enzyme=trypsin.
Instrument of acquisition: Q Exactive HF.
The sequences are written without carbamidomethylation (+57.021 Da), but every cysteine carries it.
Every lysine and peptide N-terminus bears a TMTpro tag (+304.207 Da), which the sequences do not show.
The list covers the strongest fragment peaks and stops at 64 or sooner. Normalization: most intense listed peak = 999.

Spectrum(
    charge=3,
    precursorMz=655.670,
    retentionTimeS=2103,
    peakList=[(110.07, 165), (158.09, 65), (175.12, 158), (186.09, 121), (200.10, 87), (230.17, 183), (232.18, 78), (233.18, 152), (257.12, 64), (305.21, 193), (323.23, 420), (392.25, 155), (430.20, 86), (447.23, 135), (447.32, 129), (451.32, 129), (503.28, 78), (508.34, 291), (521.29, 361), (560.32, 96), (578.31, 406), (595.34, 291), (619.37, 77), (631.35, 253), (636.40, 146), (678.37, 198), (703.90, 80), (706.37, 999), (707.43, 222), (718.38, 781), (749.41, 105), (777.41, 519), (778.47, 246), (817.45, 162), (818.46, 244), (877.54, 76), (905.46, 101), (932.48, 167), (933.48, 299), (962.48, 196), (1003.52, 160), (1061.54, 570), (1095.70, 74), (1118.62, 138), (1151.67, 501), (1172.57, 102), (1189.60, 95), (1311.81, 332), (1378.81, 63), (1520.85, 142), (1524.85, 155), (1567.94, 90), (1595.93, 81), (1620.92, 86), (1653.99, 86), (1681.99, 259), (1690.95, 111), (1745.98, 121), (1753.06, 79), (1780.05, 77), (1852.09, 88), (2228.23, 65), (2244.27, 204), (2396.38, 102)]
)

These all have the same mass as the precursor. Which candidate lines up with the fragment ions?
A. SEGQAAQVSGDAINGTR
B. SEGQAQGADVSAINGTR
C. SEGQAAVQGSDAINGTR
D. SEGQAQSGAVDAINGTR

SEGQAQGADVSAINGTR, option B. Matched b and y ions: 9 for A, 15 for B, 9 for C and 10 for D.

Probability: 0.99
Peaks accounted for: 706.37: b4; 718.38: y7; 777.41: b5; 578.31: b3; 521.29: b2; 631.35: y6; 678.37: a4; 962.48: b7; 305.21: whole tag; 932.48: y9; 817.45: y8; 1003.52: y10; 175.12: y1; 392.25: b1; 447.23: y4; 749.41: a5; 905.46: b6; 560.32: y5; 430.20: y4-17; 503.28: b2-18; 158.09: y1-17; 257.12: internal GQA